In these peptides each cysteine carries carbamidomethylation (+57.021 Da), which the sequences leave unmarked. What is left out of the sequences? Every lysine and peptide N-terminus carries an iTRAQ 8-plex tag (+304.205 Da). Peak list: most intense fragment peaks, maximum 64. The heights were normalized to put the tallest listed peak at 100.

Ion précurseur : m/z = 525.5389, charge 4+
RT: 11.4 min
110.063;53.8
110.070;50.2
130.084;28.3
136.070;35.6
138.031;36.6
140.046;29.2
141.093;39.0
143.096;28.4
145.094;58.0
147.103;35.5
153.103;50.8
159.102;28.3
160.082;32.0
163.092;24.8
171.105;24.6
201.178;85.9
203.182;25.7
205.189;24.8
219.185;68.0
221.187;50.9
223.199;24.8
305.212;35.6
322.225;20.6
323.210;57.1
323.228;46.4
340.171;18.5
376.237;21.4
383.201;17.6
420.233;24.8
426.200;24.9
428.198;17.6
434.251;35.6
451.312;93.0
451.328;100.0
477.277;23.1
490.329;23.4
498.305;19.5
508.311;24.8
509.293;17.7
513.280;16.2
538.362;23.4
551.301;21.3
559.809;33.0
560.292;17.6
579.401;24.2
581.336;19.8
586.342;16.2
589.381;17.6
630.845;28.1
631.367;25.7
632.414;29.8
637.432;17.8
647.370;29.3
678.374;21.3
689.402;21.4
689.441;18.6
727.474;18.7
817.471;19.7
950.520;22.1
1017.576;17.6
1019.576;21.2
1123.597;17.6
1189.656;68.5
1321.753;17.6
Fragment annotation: {"305.212": "intact tag", "420.233": "y4++", "451.312": "y1+", "509.293": "b6++", "551.301": "b7-NH3++", "559.809": "b7++", "630.845": "b9++", "817.471": "b4+", "1017.576": "b6+", "1189.656": "b8+"}
Putative peptide: LRDQAETAAMEQK
Posterior probability: 0.98
Mods: only the fixed ones | Formula: C74[13C]14H151N25[15N]2O29S | Intensity explained: 18% | Backbone bonds with an ion: 6 of 12 | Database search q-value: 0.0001 | Organism: Arachis hypogaea

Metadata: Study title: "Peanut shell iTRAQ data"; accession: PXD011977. The sample was taken from Arachis hypogaea. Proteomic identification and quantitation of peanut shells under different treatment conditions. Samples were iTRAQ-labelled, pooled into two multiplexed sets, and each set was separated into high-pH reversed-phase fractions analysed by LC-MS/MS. Experimental condition: run type: fraction series; material: shell; extract: high-pH reversed-phase peptide fraction; itraq channels: mixed treatment conditions. The enzyme used for digestion was trypsin. The data come from TripleTOF 5600.